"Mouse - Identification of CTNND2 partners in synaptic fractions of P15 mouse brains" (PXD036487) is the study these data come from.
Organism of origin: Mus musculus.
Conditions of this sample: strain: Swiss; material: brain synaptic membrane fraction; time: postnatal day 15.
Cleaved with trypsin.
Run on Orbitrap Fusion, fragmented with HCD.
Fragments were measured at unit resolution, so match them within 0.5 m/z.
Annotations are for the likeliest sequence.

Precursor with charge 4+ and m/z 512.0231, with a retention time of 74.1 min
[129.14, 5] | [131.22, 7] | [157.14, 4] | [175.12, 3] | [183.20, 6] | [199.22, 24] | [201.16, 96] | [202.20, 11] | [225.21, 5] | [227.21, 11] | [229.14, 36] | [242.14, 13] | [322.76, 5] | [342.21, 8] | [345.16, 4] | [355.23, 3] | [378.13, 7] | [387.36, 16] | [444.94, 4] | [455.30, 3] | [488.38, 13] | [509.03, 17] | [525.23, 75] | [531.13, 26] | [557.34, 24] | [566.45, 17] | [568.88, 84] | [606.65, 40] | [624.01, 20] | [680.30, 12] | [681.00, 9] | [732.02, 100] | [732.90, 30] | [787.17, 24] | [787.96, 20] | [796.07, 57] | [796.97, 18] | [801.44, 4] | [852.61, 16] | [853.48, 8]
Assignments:
732.02  y(12)^2+
201.16  a(2)
568.88  y(14)^3+
796.07  y(13)^2+
606.65  y(15)^3+
229.14  b(2)
531.13  y(13)^3+
557.34  y(4)
624.01  y(10)^2+
509.03  y(8)^2+
566.45  y(9)^2+
852.61  y(14)^2+
387.36  y(6)^2+
488.38  y(12)^3+
680.30  y(11)^2+
342.21  b(3)
322.76  y(5)^2+
157.14  y(1)-H2O
801.44  b(14)^2+
444.94  y(7)^2+
455.30  b(4)
175.12  y(1)
Leading candidate: DLILQCLDDKDESIRLR
Confidence: 99%
Lower-ranked matches: none found
Formula: C86H149N25O30S | Precursor error: +0.5 ppm | Matched intensity: 69% | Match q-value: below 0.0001 | Source protein: AP-3 complex subunit delta-1 (Ap3d1, O54774) | Order taken from the database: D1-L2, R15-L16